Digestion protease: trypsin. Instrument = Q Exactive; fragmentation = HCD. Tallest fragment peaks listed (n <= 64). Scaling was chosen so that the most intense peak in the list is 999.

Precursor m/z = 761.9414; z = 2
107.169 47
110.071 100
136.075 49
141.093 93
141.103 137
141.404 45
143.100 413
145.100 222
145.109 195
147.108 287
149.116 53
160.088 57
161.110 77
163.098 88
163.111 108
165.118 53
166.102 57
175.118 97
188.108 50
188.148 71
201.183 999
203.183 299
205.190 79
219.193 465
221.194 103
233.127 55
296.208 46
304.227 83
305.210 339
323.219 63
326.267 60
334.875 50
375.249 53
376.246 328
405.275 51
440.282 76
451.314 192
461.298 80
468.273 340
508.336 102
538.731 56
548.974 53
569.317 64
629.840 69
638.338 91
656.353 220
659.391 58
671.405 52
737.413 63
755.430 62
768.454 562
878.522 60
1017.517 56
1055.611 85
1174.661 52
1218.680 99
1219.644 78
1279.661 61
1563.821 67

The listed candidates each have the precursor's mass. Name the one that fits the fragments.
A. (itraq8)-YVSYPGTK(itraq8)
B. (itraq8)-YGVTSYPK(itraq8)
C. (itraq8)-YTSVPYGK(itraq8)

Choice C, (itraq8)-YTSVPYGK(itraq8). Matched b and y ions: 3 for A, 3 for B and 9 for C.

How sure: 99%
Ions assigned: 136.075 is imm(Y); 305.210 is cleaved tag; 440.282 is a1; 451.314 is y1; 468.273 is b1; 508.336 is y2; 569.317 is b2; 638.338 is b3-H2O; 656.353 is b3; 671.405 is y3; 737.413 is b4-H2O; 755.430 is b4; 768.454 is y4; 1055.611 is y7